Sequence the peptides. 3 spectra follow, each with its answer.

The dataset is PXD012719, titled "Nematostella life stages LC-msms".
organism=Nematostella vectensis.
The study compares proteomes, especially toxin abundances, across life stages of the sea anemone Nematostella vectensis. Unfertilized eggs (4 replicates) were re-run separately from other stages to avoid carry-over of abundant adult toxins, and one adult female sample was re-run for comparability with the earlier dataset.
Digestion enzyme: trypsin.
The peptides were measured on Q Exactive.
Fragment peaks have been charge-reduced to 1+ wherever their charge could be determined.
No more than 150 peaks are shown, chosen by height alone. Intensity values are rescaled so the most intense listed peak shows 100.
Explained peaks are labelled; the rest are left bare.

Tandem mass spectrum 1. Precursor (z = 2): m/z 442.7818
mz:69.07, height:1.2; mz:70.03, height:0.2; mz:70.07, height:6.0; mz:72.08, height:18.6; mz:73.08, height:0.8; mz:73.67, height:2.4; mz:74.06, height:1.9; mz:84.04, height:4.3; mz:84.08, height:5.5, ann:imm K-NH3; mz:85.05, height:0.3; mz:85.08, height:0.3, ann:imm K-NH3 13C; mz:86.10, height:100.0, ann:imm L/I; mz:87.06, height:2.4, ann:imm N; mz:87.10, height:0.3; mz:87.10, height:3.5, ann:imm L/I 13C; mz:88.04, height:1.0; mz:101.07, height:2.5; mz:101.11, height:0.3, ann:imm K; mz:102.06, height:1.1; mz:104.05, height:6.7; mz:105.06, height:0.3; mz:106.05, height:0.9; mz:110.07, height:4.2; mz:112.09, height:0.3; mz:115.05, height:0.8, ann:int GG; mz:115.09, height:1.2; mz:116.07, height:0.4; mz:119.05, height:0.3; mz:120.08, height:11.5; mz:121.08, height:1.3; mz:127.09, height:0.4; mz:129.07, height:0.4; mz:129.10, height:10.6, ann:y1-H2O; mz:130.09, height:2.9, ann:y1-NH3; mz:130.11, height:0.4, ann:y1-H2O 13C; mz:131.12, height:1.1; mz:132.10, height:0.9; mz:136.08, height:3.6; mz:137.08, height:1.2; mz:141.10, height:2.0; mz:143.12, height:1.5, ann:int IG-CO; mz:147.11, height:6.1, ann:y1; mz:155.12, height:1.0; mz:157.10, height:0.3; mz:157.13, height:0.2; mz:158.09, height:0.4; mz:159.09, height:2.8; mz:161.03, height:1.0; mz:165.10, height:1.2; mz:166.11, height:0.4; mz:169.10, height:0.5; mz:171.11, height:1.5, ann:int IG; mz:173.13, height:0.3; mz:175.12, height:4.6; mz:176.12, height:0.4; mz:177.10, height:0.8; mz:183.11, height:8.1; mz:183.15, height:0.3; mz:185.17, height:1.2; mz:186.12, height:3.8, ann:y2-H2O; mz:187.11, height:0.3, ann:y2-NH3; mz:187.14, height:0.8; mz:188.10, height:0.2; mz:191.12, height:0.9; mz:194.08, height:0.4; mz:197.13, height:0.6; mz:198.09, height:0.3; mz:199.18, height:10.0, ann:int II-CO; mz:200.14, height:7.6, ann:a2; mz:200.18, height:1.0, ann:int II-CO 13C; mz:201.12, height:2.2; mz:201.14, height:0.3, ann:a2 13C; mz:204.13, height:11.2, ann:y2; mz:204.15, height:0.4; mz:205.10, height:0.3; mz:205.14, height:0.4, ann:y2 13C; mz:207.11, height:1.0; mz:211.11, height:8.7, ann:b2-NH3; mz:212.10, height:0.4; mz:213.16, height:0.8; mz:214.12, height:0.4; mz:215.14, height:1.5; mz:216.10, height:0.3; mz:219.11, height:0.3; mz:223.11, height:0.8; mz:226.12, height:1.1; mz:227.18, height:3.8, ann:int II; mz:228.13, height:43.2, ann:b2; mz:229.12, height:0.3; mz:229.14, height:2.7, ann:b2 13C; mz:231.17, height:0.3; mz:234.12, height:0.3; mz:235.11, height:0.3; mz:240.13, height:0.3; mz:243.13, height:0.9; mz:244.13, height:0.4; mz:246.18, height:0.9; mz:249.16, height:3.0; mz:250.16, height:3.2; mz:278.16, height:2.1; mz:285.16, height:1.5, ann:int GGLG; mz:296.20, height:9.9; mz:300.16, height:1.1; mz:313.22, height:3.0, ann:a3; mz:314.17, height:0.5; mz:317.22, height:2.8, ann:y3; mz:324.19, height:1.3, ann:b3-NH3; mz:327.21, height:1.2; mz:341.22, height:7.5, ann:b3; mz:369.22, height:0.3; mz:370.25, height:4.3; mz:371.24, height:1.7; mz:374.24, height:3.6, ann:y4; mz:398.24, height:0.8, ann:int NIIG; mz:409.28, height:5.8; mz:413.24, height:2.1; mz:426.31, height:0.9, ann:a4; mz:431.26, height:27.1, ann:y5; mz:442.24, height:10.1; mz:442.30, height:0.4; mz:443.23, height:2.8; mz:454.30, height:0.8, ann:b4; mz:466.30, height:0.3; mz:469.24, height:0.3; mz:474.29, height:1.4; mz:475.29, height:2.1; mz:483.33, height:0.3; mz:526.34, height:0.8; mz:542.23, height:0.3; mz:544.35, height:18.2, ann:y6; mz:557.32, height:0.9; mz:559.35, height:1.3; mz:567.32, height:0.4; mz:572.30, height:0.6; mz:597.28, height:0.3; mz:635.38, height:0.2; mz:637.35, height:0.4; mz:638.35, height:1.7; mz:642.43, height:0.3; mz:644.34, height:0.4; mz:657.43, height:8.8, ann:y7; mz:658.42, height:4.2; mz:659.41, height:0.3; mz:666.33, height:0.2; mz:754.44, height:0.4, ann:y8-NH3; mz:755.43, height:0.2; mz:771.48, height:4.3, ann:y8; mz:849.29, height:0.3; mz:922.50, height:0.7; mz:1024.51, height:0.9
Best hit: LNIIGGLGK [99%]
Formula: C40H73N11O11
Precursor error: -0.1 ppm

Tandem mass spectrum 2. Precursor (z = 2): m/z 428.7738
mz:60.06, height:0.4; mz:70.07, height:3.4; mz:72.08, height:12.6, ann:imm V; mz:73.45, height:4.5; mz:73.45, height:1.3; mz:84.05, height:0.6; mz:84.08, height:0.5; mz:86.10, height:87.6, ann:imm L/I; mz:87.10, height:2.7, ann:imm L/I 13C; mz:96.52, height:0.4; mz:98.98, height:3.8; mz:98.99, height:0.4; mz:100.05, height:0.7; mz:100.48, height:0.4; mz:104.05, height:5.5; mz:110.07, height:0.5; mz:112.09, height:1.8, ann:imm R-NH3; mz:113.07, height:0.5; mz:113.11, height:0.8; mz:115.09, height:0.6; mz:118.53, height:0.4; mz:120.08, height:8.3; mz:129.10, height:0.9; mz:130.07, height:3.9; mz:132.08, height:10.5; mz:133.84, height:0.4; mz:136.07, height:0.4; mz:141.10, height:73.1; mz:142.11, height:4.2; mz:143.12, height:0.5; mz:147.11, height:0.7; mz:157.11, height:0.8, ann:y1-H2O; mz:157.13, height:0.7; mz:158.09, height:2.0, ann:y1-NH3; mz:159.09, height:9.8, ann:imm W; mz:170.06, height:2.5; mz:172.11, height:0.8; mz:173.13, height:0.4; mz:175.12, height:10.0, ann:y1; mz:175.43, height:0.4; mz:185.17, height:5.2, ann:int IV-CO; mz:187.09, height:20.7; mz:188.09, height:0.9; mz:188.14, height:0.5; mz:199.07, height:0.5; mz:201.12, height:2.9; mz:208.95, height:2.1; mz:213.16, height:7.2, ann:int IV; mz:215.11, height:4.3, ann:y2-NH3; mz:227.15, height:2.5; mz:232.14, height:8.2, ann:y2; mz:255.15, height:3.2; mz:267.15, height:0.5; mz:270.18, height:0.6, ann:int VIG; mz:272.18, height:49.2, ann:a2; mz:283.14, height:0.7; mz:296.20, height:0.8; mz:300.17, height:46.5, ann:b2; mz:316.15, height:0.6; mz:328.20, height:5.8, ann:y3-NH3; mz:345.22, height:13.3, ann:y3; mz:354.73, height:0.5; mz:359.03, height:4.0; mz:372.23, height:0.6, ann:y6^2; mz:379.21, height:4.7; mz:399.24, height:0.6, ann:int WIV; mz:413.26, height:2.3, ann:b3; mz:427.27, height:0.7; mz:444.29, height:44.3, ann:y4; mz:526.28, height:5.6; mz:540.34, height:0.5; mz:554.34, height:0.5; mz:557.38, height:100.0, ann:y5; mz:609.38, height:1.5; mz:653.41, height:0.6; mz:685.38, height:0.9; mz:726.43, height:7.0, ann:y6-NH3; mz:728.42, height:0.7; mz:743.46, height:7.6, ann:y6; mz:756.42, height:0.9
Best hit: LWIVIGR [99%]
Formula: C42H69N11O8
Precursor error: -0.0 ppm

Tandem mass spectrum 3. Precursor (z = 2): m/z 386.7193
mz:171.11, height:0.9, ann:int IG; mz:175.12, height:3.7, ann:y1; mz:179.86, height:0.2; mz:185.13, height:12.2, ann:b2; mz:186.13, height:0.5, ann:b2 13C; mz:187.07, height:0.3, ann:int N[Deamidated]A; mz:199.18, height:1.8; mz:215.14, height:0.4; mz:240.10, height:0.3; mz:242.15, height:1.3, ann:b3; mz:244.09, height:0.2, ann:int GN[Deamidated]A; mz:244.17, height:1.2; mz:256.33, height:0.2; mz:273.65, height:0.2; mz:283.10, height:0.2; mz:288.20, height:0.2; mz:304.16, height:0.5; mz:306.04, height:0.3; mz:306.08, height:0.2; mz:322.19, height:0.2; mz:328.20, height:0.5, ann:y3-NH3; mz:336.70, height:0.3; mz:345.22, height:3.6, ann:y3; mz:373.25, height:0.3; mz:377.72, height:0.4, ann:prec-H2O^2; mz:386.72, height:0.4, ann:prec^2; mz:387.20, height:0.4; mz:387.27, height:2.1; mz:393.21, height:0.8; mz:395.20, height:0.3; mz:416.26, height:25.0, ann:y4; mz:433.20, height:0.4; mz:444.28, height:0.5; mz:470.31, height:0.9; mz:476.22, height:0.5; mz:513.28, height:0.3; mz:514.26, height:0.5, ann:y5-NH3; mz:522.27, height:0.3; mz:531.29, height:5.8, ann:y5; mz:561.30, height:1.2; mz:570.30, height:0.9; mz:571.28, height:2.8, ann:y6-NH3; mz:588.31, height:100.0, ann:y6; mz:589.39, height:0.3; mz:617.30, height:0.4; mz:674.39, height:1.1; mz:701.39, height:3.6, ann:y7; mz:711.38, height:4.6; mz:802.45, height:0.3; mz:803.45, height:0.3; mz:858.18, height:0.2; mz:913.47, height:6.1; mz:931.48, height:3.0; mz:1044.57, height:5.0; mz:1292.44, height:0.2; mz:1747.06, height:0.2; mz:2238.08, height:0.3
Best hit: AIGN[Deamidated]AGLR [99%]
Formula: C32H57N11O11
Precursor error: +0.2 ppm